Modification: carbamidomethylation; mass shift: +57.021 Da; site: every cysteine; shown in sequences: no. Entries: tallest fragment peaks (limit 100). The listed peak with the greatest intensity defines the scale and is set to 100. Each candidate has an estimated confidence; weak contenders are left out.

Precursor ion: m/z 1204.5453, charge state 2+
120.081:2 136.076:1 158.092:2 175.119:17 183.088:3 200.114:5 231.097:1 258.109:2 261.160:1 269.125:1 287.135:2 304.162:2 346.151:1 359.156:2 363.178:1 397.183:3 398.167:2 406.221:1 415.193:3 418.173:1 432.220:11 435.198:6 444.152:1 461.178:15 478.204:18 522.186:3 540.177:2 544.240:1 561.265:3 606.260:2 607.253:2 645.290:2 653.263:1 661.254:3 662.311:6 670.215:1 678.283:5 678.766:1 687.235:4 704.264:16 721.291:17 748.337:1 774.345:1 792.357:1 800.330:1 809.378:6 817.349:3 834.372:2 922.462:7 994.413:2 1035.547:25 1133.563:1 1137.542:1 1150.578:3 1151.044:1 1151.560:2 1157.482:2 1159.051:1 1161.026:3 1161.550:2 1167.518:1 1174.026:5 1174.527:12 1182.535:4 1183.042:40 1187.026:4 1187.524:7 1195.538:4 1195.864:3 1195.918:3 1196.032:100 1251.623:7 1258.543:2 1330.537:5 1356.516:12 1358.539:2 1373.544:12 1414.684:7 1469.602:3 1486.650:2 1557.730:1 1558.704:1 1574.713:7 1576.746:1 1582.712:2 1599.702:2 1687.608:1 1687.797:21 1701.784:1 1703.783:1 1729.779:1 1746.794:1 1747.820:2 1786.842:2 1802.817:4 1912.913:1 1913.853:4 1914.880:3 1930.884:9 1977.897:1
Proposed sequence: [+43.0058]-RYDQDLCYTDILFTEQER
Certainty: 0.99
Modifications: carbamylation on the N-terminus
Formula: C103H154N28O37S
Calculated mass: 2407.0750 Da
Precursor error: +0.4 ppm
Intensity explained: 70%
Bonds covered: 17 of 17
Protein: 116 kDa U5 small nuclear ribonucleoprotein component (EFTUD2, Q15029)
Taxon: Homo sapiens
Observed mass: 2407.076 Da
Stretches of unproven order: none
Assigned peaks: {"120.081": "immonium F", "136.076": "immonium Y", "158.092": "y1-NH3+", "175.119": "y1+", "200.114": "b1+", "231.097": "internal-TE", "258.109": "internal-EQ", "261.160": "internal-LF", "287.135": "y2-NH3+", "304.162": "y2+", "346.151": "b2-NH3+", "359.156": "internal-TEQ", "363.178": "b2+", "415.193": "y3-NH3+", "432.220": "y3+", "461.178": "b3-NH3+", "478.204": "b3+", "522.186": "internal-YDQD", "540.177": "internal-CYTD", "544.240": "y4-NH3+", "561.265": "y4+", "606.260": "b4+", "645.290": "y5-NH3+", "662.311": "y5+", "678.766": "b10-NH3++", "704.264": "b5-NH3+", "721.291": "b5+", "792.357": "y6-NH3+", "809.378": "y6+", "817.349": "b6-NH3+", "834.372": "b6+", "922.462": "y7+", "994.413": "b7+", "1035.547": "y8+", "1150.578": "y9+", "1195.538": "p-H2O++", "1196.032": "p-NH3++", "1251.623": "y10+", "1356.516": "b10-NH3+", "1373.544": "b10+", "1414.684": "y11+", "1469.602": "b11-NH3+", "1574.713": "y12+", "1599.702": "b12+", "1687.797": "y13+", "1746.794": "b13+", "1802.817": "y14+", "1913.853": "y15-NH3+", "1930.884": "y15+"}

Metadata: Sampled organism(s): Homo sapiens. The sample: clinical group: histologically normal; time: adult; material: monocytes; extract: basic reversed-phase peptide fractionation; method: basic reversed-phase fractionation, LTQ Orbitrap Elite; fraction: 07. The proteins had been digested by trypsin. Peptide fragmentation: HCD.